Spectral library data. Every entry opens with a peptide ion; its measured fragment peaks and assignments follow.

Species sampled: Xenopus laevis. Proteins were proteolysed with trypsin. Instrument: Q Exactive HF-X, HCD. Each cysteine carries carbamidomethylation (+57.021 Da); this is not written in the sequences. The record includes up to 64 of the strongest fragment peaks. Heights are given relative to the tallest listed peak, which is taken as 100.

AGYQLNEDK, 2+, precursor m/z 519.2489
101.071 13 a2
102.055 9 Imm-E
110.072 24
115.087 10
120.081 5
129.066 11 b2
129.102 21 y1-H2O
130.086 10 y1-NH3
133.076 10
136.076 100 Imm-Y
147.113 17 y1
149.045 7
155.081 4
167.055 25
171.149 5
175.119 10
185.165 38
193.097 10
197.128 10
204.134 4
213.160 8
214.559 3
214.571 10
215.138 3
221.092 4
223.063 4
225.098 4
225.122 3
239.095 5
242.150 4
244.093 5
244.165 3
246.156 5
262.139 11 y2
274.187 7
281.051 9
292.129 12 b3
299.062 78
301.631 7
344.975 15
359.029 10
373.170 6 y3-H2O
391.180 5 y3
413.195 11
415.036 12
446.705 3 y7-NH3(2+)
489.247 15
489.742 6
505.224 15 y4
509.761 3
510.263 3
510.752 4
575.278 5
618.308 26 y5
711.306 10
728.349 5 y6-H2O
729.341 18 y6-NH3
738.315 5
746.365 12 y6
823.361 3
824.372 7
825.383 58
909.428 6 y7
966.452 7 y8
Match probability: 99%

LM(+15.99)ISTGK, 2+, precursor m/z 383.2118
102.055 4
104.053 5 Imm-M
110.072 6
120.081 9
129.066 3
129.102 33 y1-H2O
130.086 11 y1-NH3
133.043 3
133.060 2
136.076 8
141.102 9
147.113 24 y1
156.102 9
169.133 4
175.119 7
180.102 20
183.112 5
183.149 3
184.097 2
186.124 2 y2-H2O
197.128 5 b2-CH4SO
201.123 100
204.134 6 y2
214.681 4
214.694 3
229.093 5
229.118 5
233.128 9 a2
240.097 7
241.064 2
244.099 2
257.088 3
258.108 12
261.126 7 b2
272.171 3
276.166 44
278.153 15
280.148 3
301.643 3
305.162 2
305.182 6 y3
322.186 4
326.158 22
330.166 3
351.212 10 precursor-CH4SO(2+)
376.150 5
388.201 3
389.184 4
390.188 4
391.194 8
392.215 10 y4
501.217 3
505.298 13 y5
508.288 11
517.243 6
518.247 18
519.243 6
535.253 9
536.257 22
554.256 22
588.335 8 y6-CH4SO
651.308 18
652.323 12
677.336 3
Match probability: 99%

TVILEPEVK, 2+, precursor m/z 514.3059
101.071 11
102.055 4 Imm-E
110.072 8
112.087 2
115.087 2
120.081 11
128.107 3
129.102 20 y1-H2O
130.086 4 y1-NH3
133.043 4
133.076 2
136.076 16
141.102 2
143.118 3
147.113 10 y1
150.988 11
156.077 2
170.093 3
173.120 2
173.129 100 a2
175.119 6
181.061 6
183.113 3 b2-H2O
183.149 2
185.165 4
186.087 2
187.144 2
197.128 4
199.108 2 int. EP-CO
199.180 9 int. IL-CO
200.103 2
201.123 39 b2
207.113 3
210.025 10
215.139 4 int. LE-CO
226.155 3
227.103 10 int. EP
227.176 7 int. IL
243.134 3 int. LE
244.165 4
246.182 14 y2
262.085 3
301.638 7
314.206 5 b3
326.170 10 int. PEV
338.134 2
389.250 3
469.229 3 int. LEPE
472.277 46 y4
496.270 3
498.304 2
518.291 3
568.299 2
582.312 3
583.309 11 y5-H2O
601.319 11 y5
603.312 2
619.343 8
714.404 23 y6
743.441 4
766.408 8
813.444 3
827.487 33 y7
864.445 2
Match probability: 99%